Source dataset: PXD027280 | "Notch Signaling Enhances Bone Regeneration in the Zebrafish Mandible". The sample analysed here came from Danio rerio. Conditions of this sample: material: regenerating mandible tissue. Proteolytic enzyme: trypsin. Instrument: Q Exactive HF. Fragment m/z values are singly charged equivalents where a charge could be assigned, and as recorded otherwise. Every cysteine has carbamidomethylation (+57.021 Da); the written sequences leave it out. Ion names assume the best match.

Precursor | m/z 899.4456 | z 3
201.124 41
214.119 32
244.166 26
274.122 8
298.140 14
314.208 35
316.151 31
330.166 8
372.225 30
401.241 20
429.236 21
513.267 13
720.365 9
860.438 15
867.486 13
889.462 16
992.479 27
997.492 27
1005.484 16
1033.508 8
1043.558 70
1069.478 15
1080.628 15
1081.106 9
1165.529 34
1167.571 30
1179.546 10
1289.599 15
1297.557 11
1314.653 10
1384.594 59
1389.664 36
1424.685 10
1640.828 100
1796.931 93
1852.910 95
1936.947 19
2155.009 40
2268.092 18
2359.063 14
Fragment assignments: 860.438: y(8), 997.492: y(9), 1314.653: y(12), 1640.828: y(15), 1852.910: y(17), 992.479: y(18)++, 2155.009: y(20), 2268.092: y(21), 201.124: b(2), 316.151: b(3), 429.236: b(4), 330.166: y(3)-NH3, 298.140: b(3)-H2O, 401.241: a(4)
Sequences that fit:
* VTDILGNMPDPTQFGIHGDVLEAEK (confidence 0.90)
Explained intensity: 42%
Backbone bonds with an ion: 10 of 24
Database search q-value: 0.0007
Protein match: Ryanodine receptor 3 isoform X1 (ryr3, A0A8M3ALN1)
Location: 4233-4257
Species: Danio rerio
Observed mass: 2695.315 Da